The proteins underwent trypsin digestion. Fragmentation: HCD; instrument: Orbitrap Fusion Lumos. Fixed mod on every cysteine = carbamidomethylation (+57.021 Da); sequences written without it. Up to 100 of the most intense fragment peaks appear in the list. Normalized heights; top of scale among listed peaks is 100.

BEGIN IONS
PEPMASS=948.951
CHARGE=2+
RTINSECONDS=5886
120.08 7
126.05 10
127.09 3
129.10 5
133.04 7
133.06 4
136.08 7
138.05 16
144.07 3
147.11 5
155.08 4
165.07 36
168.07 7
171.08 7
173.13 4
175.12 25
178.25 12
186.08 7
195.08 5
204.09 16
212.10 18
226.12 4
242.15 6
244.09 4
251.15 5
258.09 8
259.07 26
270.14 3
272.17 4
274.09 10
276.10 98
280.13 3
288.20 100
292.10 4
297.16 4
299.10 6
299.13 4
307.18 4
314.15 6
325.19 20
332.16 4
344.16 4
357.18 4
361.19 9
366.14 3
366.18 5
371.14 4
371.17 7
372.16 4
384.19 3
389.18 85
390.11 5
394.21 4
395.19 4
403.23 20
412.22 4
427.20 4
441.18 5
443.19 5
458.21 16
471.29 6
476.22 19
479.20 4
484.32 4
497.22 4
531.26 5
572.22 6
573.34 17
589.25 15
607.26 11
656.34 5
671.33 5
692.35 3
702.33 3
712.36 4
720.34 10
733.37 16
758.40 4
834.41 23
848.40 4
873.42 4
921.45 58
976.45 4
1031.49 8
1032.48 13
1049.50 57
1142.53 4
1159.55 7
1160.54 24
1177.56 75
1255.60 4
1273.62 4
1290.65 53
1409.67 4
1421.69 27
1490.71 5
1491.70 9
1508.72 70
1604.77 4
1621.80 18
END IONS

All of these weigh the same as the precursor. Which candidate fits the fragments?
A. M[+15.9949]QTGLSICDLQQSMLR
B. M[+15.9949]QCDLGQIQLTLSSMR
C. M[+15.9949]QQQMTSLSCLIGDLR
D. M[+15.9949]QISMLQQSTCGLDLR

Candidate D, M[+15.9949]QISMLQQSTCGLDLR. Matching b and y ions: 4 for A, 3 for B, 6 for C and 20 for D.

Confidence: secure
Peaks accounted for:
Imm-C(cam) 133.04
y1 175.12
b2-64 212.10
QI internal 242.15
b2-18 258.09
b2-17 259.07
b2 276.10
y2 288.20
ISM-18 internal 314.15
b3-64 325.19
ISM internal 332.16
a3 361.19
b3-18 371.17
b3-17 372.16
b3 389.18
y3 403.23
b4-64 412.22
b4-18 458.21
b4 476.22
y5 573.34
b5-18 589.25
b5 607.26
b6-64 656.34
a6 692.35
b6-18 702.33
b6 720.34
y6 733.37
y7 834.41
b7 848.40
y8 921.45
b8 976.45
y9-18 1031.49
y9-17 1032.48
y9 1049.50
y10-18 1159.55
y10-17 1160.54
y10 1177.56
y11-17 1273.62
y11 1290.65
y12 1421.69
y13-18 1490.71
y13-17 1491.70
y13 1508.72
y14-17 1604.77
y14 1621.80